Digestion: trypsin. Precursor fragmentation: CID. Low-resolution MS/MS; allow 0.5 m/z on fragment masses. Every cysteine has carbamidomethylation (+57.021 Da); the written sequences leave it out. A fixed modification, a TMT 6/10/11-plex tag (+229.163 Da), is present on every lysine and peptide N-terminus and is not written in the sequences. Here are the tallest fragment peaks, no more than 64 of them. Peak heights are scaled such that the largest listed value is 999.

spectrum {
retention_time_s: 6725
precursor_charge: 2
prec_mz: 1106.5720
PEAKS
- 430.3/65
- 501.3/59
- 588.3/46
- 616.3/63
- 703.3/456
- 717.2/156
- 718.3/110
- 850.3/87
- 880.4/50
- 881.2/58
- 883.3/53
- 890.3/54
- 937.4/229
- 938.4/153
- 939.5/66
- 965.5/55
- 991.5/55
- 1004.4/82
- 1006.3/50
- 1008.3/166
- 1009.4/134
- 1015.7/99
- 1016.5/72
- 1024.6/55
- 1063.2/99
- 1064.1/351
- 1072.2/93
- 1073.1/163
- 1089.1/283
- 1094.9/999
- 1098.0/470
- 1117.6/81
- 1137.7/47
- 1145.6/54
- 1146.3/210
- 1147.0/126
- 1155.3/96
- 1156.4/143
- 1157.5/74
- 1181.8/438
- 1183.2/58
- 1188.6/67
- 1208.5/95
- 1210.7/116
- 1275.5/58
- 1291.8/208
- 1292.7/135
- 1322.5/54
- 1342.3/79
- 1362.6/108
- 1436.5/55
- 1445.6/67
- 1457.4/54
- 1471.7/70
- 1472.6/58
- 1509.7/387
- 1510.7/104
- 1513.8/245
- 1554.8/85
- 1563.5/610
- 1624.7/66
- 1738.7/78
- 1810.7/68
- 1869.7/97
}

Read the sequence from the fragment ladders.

Taking the precursor at m/z 1106.5720 with its charge of 2+, we get a neutral mass of 2211.129 Da.

y ions read from the C-terminal end; the starting point is water plus a proton (19.018):
y? 501.3: +482.3 = residues not identified by this step
y? 890.3: +389.0 = residues not identified by this step
y? 1004.4: +114.1 = N
y? 1117.6: +113.2 = L/I
y? 1188.6: +71.0 = A
y? 1275.5: +86.9 = S
y? 1362.6: +87.1 = S
y? 1509.7: +147.1 = F
y? 1624.7: +115.0 = D
y? 1738.7: +114.0 = N
y? 1869.7: +131.0 = M
Taking the last y ion from MH+ leaves 342.4 = L/I with the terminal +229.16

b ladder from the N-terminus, baseline proton = 1.007:
b? 588.3: +587.3 = residues not identified by this step
b? 703.3: +115.0 = D
b? 850.3: +147.0 = F
b? 937.4: +87.1 = S
b? 1024.6: +87.2 = S
b? 1208.5: +183.9 = a mass that would fit A + L/I, or P + S
b? 1322.5: +114.0 = N
b? 1436.5: +114.0 = N
b? 1810.7: +374.2 = residues not identified by this step
Going from the last b ion to the whole peptide (MH+ minus water): 383.4 = residues not identified by this step

Across the two ladders, b 1436.5 to the complement of y 501.3: 275.3 = a mass that would fit C(+57.02) + D, or F + Q, or M(+15.99) + Q
Across the two ladders, b 1810.7 to the complement of y 501.3: 98.9 = V

Result: LMNDFSSALNN<275.3>V<383.4>, incomplete where a mass is shown. Leu and Ile weigh the same, so both are written L.

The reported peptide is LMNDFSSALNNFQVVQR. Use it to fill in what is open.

Gap 275.3 -> FQ (275.127)
Gap 383.4 -> VQR (383.228)
Calculated mass 2211.131 Da; observed 2211.129 Da.

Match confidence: high
Peak assignments: y4 at 501.3, b3 at 588.3, b4 at 703.3, b5 at 850.3, y7 at 890.3, b6 at 937.4, b6 iso1 at 938.4, y8 at 1004.4, b7-H2O at 1006.3, b7 at 1024.6, y9 at 1117.6, y10 at 1188.6, b9 at 1208.5, y11 at 1275.5, b10 at 1322.5, y12 at 1362.6, b11 at 1436.5, y13 at 1509.7, y13 iso1 at 1510.7, y14 at 1624.7, y15 at 1738.7, b14 at 1810.7, y16 at 1869.7